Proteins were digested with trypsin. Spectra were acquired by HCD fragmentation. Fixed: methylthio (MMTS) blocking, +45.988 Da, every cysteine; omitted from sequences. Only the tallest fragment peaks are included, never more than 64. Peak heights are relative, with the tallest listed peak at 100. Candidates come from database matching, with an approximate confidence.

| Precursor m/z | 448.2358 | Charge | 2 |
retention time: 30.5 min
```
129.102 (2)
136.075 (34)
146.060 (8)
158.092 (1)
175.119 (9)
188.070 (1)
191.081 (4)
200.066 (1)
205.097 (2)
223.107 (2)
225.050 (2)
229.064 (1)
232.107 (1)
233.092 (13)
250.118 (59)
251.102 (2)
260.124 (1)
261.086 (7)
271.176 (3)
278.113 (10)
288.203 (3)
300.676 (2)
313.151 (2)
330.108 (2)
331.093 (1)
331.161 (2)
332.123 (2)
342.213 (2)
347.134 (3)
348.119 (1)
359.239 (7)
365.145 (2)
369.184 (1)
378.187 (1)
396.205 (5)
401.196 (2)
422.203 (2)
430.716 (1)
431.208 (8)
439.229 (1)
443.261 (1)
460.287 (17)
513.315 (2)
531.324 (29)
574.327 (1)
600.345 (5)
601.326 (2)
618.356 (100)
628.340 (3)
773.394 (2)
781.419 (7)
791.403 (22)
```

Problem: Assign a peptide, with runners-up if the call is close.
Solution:
1. NYSATALR, secure

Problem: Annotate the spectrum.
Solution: y1 (175.12), y2 (288.20), y3 (359.24), y4 (460.29), y5 (531.32), y6 (618.36), y7 (781.42), b2 (278.11), b3 (365.15), y1-NH3 (158.09), y2-NH3 (271.18), y3-NH3 (342.21), y4-NH3 (443.26), y5-H2O (513.32), y6-H2O (600.35), y6-NH3 (601.33), y6-H2O 2+ (300.68), b2-NH3 (261.09), b3-H2O (347.13), b3-NH3 (348.12), a2 (250.12), precursor-H2O 2+ (439.23), internal YS-CO (223.11), internal YS-H2O (233.09), internal YS (251.10), internal SAT (260.12), internal SATA (331.16), immonium Y (136.08)